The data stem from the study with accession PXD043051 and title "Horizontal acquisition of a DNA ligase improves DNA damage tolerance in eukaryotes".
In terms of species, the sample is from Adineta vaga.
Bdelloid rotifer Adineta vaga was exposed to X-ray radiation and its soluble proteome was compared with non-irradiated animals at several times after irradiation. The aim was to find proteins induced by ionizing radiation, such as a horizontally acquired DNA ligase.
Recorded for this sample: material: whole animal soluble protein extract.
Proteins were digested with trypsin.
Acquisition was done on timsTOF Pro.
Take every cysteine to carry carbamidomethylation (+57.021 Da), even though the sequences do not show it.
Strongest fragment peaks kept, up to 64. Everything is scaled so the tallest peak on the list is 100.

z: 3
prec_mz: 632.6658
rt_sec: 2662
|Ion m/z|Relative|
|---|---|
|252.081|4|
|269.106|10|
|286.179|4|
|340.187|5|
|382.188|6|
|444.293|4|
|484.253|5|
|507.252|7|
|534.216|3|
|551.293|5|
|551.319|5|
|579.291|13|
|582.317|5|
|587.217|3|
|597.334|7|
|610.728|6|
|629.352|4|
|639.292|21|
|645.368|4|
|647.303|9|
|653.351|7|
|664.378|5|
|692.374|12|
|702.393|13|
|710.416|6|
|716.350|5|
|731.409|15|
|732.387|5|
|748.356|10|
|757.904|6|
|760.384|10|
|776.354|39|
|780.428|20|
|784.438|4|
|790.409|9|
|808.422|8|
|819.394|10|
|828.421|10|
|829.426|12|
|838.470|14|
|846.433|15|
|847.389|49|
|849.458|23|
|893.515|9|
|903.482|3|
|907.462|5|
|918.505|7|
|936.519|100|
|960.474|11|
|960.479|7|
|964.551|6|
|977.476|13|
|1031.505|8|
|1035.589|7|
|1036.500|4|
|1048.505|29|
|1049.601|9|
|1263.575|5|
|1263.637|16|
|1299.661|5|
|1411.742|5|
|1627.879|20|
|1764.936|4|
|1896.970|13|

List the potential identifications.
MHIAGEHAIPELLEAHK, almost certain

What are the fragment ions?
{"269.106": "b2", "340.187": "int(IPE)", "382.188": "b3", "484.253": "y4", "582.317": "int(PELLE)", "597.334": "y5", "629.352": "y11 2+", "639.292": "b6", "653.351": "int(PELLEA)", "710.416": "y6", "748.356": "a7", "757.904": "y14 2+", "776.354": "b7", "819.394": "a8", "847.389": "b8", "918.505": "y8-H2O", "936.519": "y8", "960.474": "b9", "1049.601": "y9", "1299.661": "b12", "1627.879": "y15", "1764.936": "y16"}